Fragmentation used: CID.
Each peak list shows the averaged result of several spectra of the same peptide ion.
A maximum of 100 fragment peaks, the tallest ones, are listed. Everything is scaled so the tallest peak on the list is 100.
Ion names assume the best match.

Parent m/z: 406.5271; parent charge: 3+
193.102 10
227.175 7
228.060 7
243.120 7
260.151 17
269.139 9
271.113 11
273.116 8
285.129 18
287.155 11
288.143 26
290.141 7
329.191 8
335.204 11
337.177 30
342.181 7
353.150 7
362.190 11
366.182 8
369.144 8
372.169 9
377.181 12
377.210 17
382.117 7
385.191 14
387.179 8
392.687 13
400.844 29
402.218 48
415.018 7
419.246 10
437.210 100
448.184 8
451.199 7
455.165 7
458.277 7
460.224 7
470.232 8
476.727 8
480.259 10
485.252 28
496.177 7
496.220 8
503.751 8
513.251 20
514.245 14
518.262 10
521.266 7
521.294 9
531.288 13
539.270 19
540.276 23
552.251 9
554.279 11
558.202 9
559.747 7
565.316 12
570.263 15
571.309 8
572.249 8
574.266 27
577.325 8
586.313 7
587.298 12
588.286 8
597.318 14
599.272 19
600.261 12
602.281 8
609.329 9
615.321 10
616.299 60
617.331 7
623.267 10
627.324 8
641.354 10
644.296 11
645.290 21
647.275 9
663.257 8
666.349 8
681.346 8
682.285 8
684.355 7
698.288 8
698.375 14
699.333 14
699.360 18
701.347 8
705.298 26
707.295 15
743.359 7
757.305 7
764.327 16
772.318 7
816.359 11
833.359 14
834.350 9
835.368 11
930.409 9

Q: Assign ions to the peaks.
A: 290.14 = y2 | 437.21 = y3 | 574.27 = y4 | 705.30 = y5 | 353.15 = y5²⁺ | 833.36 = y6 | 930.41 = y7 | 288.14 = b2 | 385.19 = b3 | 193.10 = b3²⁺ | 513.25 = b4 | 644.30 = b5 | 273.12 = y2-NH3 | 271.11 = b2-NH3 | 496.22 = b4-NH3 | 764.33 = b6-NH3 | 260.15 = a2 | 485.25 = a4 | 616.30 = a5 | 400.84 = p-NH3³⁺ | 834.35 = y6 isotope

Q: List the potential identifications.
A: RMPQMHFDR
Estimated confidence: 0.99
Runners-up: none close

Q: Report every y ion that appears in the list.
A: y2, y3, y4, y5, y6 and y7.

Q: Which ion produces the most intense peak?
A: That's y3 at m/z 437.210, in other words the last 3 residues (FDR), charge 1+.

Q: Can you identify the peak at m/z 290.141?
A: m/z 290.141 is identified as y2, representing the last 2 residues (DR), charge 1+.

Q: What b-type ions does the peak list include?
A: b2, b3, b4 and b5.